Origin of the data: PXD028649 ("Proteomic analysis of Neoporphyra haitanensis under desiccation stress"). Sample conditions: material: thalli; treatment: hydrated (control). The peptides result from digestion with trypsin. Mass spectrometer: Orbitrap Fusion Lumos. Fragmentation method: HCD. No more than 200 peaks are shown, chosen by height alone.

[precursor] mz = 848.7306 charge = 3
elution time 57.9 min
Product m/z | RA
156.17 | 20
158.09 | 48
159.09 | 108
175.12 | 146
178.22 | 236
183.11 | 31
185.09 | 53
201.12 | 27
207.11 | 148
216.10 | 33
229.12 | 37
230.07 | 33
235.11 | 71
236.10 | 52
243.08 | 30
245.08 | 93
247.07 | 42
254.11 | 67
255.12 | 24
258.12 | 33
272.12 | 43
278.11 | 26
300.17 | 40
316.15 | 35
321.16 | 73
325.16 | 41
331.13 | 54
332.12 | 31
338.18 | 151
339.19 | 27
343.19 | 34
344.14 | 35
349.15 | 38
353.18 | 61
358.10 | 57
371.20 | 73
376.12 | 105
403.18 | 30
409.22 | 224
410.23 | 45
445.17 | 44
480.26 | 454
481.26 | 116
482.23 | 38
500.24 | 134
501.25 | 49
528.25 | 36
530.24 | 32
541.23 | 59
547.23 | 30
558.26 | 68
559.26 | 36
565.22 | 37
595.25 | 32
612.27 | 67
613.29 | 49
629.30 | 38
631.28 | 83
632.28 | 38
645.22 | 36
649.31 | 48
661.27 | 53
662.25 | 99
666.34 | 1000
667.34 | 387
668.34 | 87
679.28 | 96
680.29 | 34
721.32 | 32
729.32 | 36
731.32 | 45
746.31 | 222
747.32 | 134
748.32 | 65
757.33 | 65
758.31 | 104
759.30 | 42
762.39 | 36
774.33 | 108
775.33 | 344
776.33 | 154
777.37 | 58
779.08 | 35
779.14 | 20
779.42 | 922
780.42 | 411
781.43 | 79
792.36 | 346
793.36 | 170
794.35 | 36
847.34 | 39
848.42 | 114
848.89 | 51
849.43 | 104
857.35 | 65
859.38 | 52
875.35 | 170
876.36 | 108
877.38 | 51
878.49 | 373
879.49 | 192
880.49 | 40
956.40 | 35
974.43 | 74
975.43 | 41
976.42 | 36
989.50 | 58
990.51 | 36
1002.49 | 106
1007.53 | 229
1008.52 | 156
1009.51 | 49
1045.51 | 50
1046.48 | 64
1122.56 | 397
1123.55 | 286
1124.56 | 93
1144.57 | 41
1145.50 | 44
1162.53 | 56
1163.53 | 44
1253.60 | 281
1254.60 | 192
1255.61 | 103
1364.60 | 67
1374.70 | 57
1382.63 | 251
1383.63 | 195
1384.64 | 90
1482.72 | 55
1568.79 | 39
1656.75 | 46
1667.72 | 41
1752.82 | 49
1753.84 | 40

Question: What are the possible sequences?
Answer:
1. AYNTDNLPSSVEMDEVIWAAYR, 0.99

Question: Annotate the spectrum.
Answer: y1 = 175.12 | y2 = 338.18 | y3 = 409.22 | y4 = 480.26 | y5 = 666.34 | y6 = 779.42 | y7 = 878.49 | y8 = 1007.53 | y9 = 1122.56 | y10 = 1253.60 | y11 = 1382.63 | y15 = 1752.82 | b2 = 235.11 | b3 = 349.15 | b5 = 565.22 | b6 = 679.28 | b7 = 792.36 | b11 = 1162.53 | y1-17 = 158.09 | y5-17 = 649.31 | y5-17(2+) = 325.16 | y6-17 = 762.39 | b3-17 = 332.12 | b6-17 = 662.25 | b7-18 = 774.33 | b7-17 = 775.33 | b11-17 = 1145.50 | a2 = 207.11 | a3 = 321.16 | internal PS = 185.09 | internal NT = 216.10 | internal VE = 229.12 | internal DE = 245.08 | internal MD = 247.07 | internal PSS-18 = 254.11 | internal PSS = 272.12 | internal YN = 278.11 | internal IW = 300.17 | internal SVE = 316.15 | internal DEV = 344.14 | internal EMD = 376.12 | internal SSVE = 403.18 | internal PSSVE = 500.24 | internal PSSVEM = 631.28 | imm(W) = 159.09 | internal PSS-18+i = 255.12 | y2+i = 339.19 | y3+i = 410.23 | y4+i = 481.26 | internal PSSVE+i = 501.25 | internal PSSVEM+i = 632.28 | y5+i = 667.34 | y5+2i = 668.34 | b6+i = 680.29 | b7-17+i = 776.33 | y6+i = 780.42 | y6+2i = 781.43 | b7+i = 793.36 | y7+i = 879.49 | y7+2i = 880.49 | y8+i = 1008.52 | y9+i = 1123.55 | y9+2i = 1124.56 | b11+i = 1163.53 | y10+i = 1254.60 | y10+2i = 1255.61 | y11+i = 1383.63 | y11+2i = 1384.64

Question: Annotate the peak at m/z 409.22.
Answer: What appears at m/z 409.22 is y3, namely the last 3 residues (AYR), charge 1+.

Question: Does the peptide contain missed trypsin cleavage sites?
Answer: Zero missed sites.

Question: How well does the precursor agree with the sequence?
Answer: The theoretical value, m/z 848.7286, yields a relative error of +2.4 ppm.